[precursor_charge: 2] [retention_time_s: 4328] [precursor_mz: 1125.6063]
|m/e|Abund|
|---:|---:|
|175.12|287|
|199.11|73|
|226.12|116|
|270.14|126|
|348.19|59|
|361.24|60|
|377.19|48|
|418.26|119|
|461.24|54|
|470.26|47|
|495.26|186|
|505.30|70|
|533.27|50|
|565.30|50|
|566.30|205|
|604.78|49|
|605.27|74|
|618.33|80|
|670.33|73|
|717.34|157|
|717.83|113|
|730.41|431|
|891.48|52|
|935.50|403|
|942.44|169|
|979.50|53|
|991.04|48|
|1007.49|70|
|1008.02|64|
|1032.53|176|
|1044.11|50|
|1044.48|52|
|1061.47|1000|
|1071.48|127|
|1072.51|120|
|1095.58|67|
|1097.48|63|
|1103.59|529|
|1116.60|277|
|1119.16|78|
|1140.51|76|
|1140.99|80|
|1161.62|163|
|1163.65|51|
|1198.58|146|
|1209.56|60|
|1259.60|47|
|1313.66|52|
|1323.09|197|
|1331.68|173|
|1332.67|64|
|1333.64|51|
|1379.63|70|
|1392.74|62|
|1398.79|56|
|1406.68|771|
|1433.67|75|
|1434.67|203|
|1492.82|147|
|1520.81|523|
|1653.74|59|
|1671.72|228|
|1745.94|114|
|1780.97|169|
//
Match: TPALSPQ(deam)RPLTTQQPQSGTLK
Certainty: 0.80
Runners-up: TPALSPQRPLTTQ(deam)QPQSGTLK (confidence 0.10)
Protein match: Synapsin-2 (Syn2, Q64332) | Location: 422-442 | Measured neutral mass: 2249.198 Da
Fragment annotation, assuming the first:
1520.81: b14
730.41: y7
1116.60: prec-H2O 2+
1780.97: y16
270.14: b3
418.26: y4
1745.94: b16
199.11: b2
505.30: y5
1392.74: b13
361.24: y3
1398.79: y13
1163.65: b11
991.04: y18 2+
470.26: b5

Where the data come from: The sample was sourced from Mus musculus. The sample: genotype: wild type. enzyme=trypsin. Data were collected with HCD fragmentation on Q Exactive Plus.